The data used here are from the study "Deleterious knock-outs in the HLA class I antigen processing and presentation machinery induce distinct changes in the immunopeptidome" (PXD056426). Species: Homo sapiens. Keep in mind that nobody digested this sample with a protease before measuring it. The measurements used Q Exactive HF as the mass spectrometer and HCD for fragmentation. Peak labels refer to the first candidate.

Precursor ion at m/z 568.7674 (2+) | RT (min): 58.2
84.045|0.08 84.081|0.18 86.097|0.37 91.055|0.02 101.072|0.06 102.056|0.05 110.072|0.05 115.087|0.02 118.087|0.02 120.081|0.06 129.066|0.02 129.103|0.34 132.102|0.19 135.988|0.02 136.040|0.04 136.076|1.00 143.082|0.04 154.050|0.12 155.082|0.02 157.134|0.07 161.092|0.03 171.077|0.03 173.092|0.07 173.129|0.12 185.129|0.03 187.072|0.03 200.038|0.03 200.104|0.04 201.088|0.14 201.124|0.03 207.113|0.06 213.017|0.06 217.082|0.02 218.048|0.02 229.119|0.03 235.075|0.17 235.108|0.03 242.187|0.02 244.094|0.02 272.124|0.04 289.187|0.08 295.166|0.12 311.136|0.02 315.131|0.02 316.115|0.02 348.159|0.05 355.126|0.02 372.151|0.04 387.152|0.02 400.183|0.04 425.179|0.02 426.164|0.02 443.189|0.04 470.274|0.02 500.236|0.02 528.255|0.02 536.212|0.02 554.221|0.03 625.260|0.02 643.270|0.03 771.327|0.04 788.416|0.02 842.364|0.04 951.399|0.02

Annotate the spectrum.
immonium E-H2O at 84.045, immonium L/I at 86.097, immonium Q at 101.072, immonium E at 102.056, y1+ at 132.102, immonium Y at 136.076, a2+ at 173.092, GE internal at 187.072, AQ internal at 200.104, b2+ at 201.088, AY-CO internal at 207.113, AY internal at 235.108, GGE internal at 244.094, b3+ at 272.124, y2+ at 295.166, GEQ internal at 315.131, QGGE internal at 372.151, b4+ at 400.183, b7-H2O+ at 625.260, b7+ at 643.270, b8+ at 771.327, b9+ at 842.364

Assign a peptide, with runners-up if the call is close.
{"AEAQGGEQAYL": 0.99}